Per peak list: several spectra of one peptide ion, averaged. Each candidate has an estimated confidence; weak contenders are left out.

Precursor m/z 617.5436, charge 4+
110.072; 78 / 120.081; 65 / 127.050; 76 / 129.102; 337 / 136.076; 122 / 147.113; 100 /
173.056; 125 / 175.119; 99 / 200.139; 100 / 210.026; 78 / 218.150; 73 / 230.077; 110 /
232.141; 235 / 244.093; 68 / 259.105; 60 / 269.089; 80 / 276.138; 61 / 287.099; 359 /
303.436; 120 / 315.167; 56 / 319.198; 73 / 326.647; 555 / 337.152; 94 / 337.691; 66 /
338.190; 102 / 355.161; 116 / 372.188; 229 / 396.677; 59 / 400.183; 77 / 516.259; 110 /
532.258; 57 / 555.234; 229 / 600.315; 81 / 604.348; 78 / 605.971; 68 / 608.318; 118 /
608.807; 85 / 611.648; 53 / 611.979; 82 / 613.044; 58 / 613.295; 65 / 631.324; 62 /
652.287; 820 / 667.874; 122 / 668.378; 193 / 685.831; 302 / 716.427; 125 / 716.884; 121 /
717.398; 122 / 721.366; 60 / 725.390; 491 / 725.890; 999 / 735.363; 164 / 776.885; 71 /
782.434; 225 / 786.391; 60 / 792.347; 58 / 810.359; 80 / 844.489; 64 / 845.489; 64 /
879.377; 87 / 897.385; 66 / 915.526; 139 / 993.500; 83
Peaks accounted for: 175.12 y1, 555.23 y4, 652.29 y5, 326.65 y5^2, 810.36 y7, 897.39 y8, 276.14 b2, 532.26 b5, 631.32 b6, 685.83 b12^2, 735.36 b13^2, 605.97 b17^3, 792.35 y7-H2O, 396.68 y7-H2O^2, 879.38 y8-H2O, 776.89 b14-H2O^2, 613.04 p-H2O^4, 613.30 p-NH3^4, 110.07 H immonium, 136.08 Y immonium
Shortlist:
  M[Oxidation]KANAVLLHSC[Carbamidomethyl]EVTSGTPGC[Carbamidomethyl]YR (high, 99%)
Chemical formula: C102H167N31O34S3; Theoretical neutral mass: 2466.1454 Da; Share of listed intensity explained: 34%; Bonds covered: 10 of 21; Protein: Outer membrane lipoprotein RcsF (rcsF, P69411); Protein positions: 99-120

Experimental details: Species sampled: Escherichia coli. Frag. method: HCD.